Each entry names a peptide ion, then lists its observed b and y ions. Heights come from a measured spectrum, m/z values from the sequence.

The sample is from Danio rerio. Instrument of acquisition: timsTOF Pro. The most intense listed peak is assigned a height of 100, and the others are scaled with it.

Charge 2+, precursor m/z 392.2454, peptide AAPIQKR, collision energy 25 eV
- [303.214, 23] [y2]
- [431.272, 74] [y3]
- [544.357, 100] [y4]
- [641.409, 63] [y5]
- [712.446, 26] [y6]

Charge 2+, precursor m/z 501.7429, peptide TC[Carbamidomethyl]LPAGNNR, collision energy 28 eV
- [262.086, 43] [b2]
- [375.170, 21] [b3]
- [460.226, 57] [y4]
- [531.263, 54] [y5]
- [628.316, 100] [y6]
- [714.324, 7] [b7]
- [741.400, 54] [y7]
- [901.431, 35] [y8]

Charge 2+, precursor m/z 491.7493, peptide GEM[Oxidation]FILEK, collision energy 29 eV
- [276.155, 13] [y2]
- [334.107, 35] [b3]
- [389.239, 100] [y3]
- [481.175, 32] [b4]
- [502.324, 39] [y4]
- [594.259, 25] [b5]
- [649.392, 37] [y5]
- [707.343, 12] [b6]
- [796.427, 32] [y6]